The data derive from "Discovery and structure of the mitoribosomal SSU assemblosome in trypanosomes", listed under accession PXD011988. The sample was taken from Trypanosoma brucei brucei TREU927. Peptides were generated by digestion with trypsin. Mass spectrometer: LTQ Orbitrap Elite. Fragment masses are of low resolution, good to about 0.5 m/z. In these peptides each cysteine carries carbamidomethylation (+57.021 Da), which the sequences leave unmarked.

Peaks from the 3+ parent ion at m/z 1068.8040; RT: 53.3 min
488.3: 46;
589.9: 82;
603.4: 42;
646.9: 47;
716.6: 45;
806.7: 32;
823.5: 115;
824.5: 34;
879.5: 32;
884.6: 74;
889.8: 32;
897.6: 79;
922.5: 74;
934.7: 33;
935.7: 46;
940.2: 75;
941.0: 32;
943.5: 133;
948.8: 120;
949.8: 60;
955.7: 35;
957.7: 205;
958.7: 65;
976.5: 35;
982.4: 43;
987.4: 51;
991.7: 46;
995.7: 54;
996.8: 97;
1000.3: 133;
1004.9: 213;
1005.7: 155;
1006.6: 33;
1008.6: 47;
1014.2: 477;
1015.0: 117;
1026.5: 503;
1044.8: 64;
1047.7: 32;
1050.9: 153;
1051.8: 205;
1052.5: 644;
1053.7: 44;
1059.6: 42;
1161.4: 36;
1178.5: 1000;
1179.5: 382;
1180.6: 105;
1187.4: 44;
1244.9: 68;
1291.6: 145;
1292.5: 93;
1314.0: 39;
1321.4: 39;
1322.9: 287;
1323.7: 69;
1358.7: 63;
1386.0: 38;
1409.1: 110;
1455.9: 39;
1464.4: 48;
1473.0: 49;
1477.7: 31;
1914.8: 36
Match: FLQTAGVDDHGGVNDGSGWLPSDEWEQCK
Estimated probability: 90%
PTMs: only the fixed ones; Formula: C138H198N38O49S; Calculated mass: 3203.3891 Da; Bonds covered: 7 of 28; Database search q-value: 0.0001; Stretches of unproven order: F1-Q3, T4-A5, G6-N14, D15-G18, P21-D23, E24-K29
Identified fragments: 589.9 y9 2+, 879.5 y6, 897.6 y15 2+, 957.7 b19 2+, 1004.9 b20-H2O 2+, 1014.2 b20 2+, 1161.4 y9-NH3, 1178.5 y9, 1179.5 y9 iso1, 1291.6 y10, 1292.5 y10 iso1, 1322.9 y24 2+, 1409.1 y26 2+, 1477.7 y11